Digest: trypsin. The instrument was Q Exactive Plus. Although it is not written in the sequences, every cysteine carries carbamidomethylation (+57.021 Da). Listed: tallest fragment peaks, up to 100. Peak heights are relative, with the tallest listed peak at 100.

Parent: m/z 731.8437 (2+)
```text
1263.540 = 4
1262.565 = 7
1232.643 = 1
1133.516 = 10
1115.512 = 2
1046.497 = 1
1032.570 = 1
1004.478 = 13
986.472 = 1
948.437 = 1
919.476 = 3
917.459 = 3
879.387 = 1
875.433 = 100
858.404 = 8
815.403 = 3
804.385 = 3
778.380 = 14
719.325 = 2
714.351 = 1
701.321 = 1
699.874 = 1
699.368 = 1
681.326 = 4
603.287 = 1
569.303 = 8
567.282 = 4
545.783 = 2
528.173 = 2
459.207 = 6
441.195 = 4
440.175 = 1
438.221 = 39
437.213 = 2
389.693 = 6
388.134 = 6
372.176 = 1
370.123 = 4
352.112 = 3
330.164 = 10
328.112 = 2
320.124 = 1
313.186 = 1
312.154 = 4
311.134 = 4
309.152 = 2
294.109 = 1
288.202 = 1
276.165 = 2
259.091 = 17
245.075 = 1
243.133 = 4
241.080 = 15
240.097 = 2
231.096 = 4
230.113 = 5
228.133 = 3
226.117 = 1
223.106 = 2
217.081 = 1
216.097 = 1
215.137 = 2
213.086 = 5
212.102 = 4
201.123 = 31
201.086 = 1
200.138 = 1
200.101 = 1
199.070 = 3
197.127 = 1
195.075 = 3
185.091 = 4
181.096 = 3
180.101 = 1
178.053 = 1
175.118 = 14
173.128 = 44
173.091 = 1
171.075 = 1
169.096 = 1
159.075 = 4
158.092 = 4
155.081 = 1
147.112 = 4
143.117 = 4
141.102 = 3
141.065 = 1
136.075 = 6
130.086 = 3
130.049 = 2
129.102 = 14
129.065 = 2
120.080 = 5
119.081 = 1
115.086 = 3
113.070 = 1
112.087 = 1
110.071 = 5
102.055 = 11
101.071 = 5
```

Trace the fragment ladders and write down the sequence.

With m/z 731.8437 and charge 2+, the precursor has a neutral mass of 1461.673 Da.

Beginning at water plus a proton (19.018), read the y ions from the C-terminus:
y1 175.118: +156.100 = R
y2 276.165: +101.047 = T
y4 567.282: +291.117 = possibly Q + Y (order not shown)
y5 681.326: +114.044 = N
y6 778.380: +97.054 = P
y7 875.433: +97.053 = P
y8 1004.478: +129.045 = E
y9 1133.516: +129.038 = E
y10 1262.565: +129.049 = E
End of the y ladder to MH+: 200.12 = possibly L/I + S, or T + V (order not shown)

b series, N-terminal end first, starting from the mass of a proton (1.007):
b2 201.123: +200.116 = possibly L/I + S, or T + V (order not shown)
b3 330.164: +129.041 = E
b4 459.207: +129.043 = E

Reading, N- to C-terminus: <gap 200.116>EEEPPN<gap 291.117>TR (unresolved stretches are given as masses).

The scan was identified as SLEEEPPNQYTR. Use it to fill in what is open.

Gap 200.116 -> SL (200.116)
Gap 291.117 -> QY (291.122)
The peptide's calculated mass is 1461.674 Da.

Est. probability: 0.99
Fragment annotation: immonium Q at 101.071, immonium E at 102.055, immonium R-NH3 at 112.087, immonium Y at 136.075, y1-NH3 at 158.092, a2 at 173.128, y1 at 175.118, b2 at 201.123, internal PN at 212.102, internal LE-CO at 215.137, internal EE-CO at 231.096, internal EE-H2O at 241.080, internal LE at 243.133, internal EE at 259.091, y2 at 276.165, internal PPN at 309.152, b3-H2O at 312.154, b3 at 330.164, internal EEE-H2O at 370.123, internal LEE at 372.176, internal EEE at 388.134, y6^2 at 389.693, internal PPNQ at 437.213, y7^2 at 438.221, b4-H2O at 441.195, b4 at 459.207, y4 at 567.282, y5 at 681.326, internal PPNQYT at 701.321, y6 at 778.380, y7-NH3 at 858.404, y7 at 875.433, y8-H2O at 986.472, y8 at 1004.478, y9-H2O at 1115.512, y9 at 1133.516, y10 at 1262.565